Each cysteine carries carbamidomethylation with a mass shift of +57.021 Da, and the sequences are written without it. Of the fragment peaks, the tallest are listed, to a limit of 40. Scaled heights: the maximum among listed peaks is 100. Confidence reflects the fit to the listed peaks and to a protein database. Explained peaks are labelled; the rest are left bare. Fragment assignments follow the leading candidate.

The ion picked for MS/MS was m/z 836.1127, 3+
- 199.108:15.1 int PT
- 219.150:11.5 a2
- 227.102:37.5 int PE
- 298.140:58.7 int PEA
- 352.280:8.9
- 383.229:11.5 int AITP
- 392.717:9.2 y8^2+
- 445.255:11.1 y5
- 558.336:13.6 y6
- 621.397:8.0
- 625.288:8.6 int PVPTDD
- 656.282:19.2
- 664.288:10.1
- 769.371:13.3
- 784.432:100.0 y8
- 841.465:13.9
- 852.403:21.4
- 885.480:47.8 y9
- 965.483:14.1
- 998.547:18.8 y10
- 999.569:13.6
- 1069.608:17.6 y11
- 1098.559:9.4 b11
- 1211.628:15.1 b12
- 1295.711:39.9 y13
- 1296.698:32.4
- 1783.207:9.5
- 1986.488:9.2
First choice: FVPVPTDDGGLIPEAITPELAAGAR (confidence 0.90)
Mods: none | Explained intensity: 71% | Cleavages seen: 8 of 24 | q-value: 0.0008 | Order taken from the database: F1-L11, P13-E14, P18-E19, A21-R25

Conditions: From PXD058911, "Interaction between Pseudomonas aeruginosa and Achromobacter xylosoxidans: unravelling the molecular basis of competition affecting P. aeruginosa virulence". Organisms in this study: Pseudomonas aeruginosa and Achromobacter xylosoxidans. Peptides were generated by digestion with trypsin. Data were collected on Q Exactive HF.